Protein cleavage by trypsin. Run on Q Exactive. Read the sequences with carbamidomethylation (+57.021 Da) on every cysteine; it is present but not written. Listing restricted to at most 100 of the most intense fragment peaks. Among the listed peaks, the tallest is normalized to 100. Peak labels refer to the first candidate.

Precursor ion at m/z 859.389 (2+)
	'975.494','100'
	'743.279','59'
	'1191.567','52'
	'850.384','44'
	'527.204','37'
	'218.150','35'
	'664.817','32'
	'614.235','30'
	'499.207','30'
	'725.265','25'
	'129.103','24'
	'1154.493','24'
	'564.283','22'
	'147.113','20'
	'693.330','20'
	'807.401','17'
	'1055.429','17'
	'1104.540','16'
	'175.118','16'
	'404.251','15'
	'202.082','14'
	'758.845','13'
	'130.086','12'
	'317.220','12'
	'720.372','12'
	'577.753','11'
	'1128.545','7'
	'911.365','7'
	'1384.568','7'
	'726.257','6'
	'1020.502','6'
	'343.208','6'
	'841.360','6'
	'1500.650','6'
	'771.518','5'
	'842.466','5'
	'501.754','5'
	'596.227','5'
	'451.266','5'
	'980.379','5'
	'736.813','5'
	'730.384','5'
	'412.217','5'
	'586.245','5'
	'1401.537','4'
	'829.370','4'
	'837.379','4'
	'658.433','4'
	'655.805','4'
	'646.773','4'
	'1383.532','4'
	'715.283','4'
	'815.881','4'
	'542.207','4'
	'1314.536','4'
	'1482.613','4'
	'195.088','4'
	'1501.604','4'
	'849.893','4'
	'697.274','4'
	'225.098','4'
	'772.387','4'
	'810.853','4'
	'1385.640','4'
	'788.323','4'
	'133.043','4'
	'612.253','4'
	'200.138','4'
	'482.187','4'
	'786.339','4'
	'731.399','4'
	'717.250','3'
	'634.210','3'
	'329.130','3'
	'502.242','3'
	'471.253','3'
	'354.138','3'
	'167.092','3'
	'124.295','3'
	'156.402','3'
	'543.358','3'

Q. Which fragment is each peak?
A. 147.113 (y1+); 218.150 (y2+); 317.220 (y3+); 404.251 (y4+); 564.283 (y5+); 720.372 (y7+); 807.401 (y8+); 975.494 (y10+); 1104.540 (y11+); 1191.567 (y12+); 664.817 (y13++); 1385.640 (y14+); 693.330 (y14++); 758.845 (y15++); 815.881 (y16++); 202.082 (b2+); 527.204 (b5+); 614.235 (b6+); 743.279 (b7+); 911.365 (b9+); 1055.429 (b11+); 1154.493 (b12+); 577.753 (b12++); 1314.536 (b13+); 1401.537 (b14+); 786.339 (b16++); 129.103 (y1-H2O+); 130.086 (y1-NH3+); 200.138 (y2-H2O+); 655.805 (y13-H2O++); 596.227 (b6-H2O+); 725.265 (b7-H2O+); 726.257 (b7-NH3+); 980.379 (b10-H2O+); 1383.532 (b14-H2O+); 1482.613 (b15-H2O+); 499.207 (a5+); 586.245 (a6+); 715.283 (a7+); 850.384 (parent-H2O++); 167.092 (GH-CO internal); 195.088 (GH internal); 225.098 (HS internal); 412.217 (PASGV internal); 133.043 (Imm-C(cam))

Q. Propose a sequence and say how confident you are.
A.
1. SNMGHSEPASGVCSVAK, 99%

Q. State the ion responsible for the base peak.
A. The m/z 975.494 peak is y10+, meaning the last 10 residues (PASGVCSVAK), charge 1+.

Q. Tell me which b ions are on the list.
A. b2, b5, b6, b7, b9, b11, b12, b13, b14 and b16.

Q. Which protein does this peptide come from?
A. Fatty acid synthase (FASN1, B7Z001), residues 467 to 483; it is shared, with other genes numbering 1.

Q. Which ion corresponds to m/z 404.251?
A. For m/z 404.251, the assignment is y4+: the last 4 residues (SVAK), charge 1+.